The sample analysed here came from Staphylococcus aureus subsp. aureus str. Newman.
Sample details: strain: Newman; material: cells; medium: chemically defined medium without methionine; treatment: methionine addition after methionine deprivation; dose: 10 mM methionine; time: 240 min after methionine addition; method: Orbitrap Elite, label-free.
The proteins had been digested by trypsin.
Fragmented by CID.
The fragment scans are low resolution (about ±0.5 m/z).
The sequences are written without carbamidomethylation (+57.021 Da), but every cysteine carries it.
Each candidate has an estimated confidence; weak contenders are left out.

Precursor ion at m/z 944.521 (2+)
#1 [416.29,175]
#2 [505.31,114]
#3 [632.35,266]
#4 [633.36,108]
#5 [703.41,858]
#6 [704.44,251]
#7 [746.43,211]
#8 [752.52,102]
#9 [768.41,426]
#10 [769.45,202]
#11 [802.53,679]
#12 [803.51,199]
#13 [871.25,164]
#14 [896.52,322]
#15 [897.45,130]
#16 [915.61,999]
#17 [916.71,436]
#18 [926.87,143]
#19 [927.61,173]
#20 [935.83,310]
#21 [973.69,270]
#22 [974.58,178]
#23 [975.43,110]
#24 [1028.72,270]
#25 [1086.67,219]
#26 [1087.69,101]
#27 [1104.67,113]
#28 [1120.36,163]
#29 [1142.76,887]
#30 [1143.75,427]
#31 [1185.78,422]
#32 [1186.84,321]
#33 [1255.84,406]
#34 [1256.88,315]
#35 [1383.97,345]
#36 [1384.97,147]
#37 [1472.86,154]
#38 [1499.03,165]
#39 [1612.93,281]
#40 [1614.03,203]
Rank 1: FKNDQINILVATDVAAR - 0.99
Formula: C83H138N24O26; Theoretical neutral mass: 1887.0214 Da; Explained intensity: 81%; Bonds covered: 12 of 16; From protein: DEAD-box ATP-dependent RNA helicase CshA (cshA, Q99SH6); Precursor neutral mass: 1887.027 Da; Stretches of unproven order: T12-D13, V14-R17
Explained peaks:
416.29	y(4)
632.35	y(6) +TD
703.41	y(7) +A
802.53	y(8) +V
915.61	y(9) +L
1028.72	y(10) +I
1142.76	y(11) +N
1255.84	y(12) +I
1383.97	y(13) +Q
1499.03	y(14) +D
1612.93	y(15) +N
871.25	y(16)^2 +K
505.31	b(4)
633.36	b(5) +Q
746.43	b(6) +I
973.69	b(8) +NI
1086.67	b(9) +L
1185.78	b(10) +V
1472.86	b(13) +ATD
935.83	parent-H2O^2
704.44	y(7)+i
803.51	y(8)+i
916.71	y(9)+i
974.58	b(8)+i
1087.69	b(9)+i
1143.75	y(11)+i
1186.84	b(10)+i
1384.97	y(13)+i
1614.03	y(15)+i